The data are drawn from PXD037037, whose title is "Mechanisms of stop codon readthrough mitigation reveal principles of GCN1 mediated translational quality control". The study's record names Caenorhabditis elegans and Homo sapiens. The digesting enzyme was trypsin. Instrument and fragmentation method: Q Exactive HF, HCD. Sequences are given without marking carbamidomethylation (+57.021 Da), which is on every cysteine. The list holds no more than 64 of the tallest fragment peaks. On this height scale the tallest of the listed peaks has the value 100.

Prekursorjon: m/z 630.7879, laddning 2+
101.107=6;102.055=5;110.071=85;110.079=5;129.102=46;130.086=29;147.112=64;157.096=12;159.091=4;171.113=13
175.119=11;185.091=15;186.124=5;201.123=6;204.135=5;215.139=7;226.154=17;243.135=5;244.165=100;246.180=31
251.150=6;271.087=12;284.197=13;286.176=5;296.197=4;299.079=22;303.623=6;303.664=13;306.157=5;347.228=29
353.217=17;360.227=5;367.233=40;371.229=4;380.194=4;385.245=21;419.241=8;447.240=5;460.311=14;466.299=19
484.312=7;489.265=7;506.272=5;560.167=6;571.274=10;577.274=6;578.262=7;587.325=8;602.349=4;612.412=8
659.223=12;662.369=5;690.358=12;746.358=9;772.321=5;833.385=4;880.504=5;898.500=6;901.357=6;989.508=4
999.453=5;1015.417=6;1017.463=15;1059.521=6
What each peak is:
| m/z | ion |
|---|---|
| 147.112 | y1 |
| 246.180 | y2 |
| 360.227 | y3 |
| 489.265 | y4 |
| 602.349 | y5 |
| 560.167 | b4 |
| 659.223 | b5 |
| 772.321 | b6 |
| 901.357 | b7 |
| 1015.417 | b8 |
| 129.102 | y1-18 |
| 130.086 | y1-17 |
| 1059.521 | y9-64 |
| 101.107 | immonium K |
| 102.055 | immonium E |
| 110.071 | immonium H |
Top hit: HCN(deam)M(ox)VLENVK
Confidence in the match: 30%
Precursor neutral mass: 1259.561 Da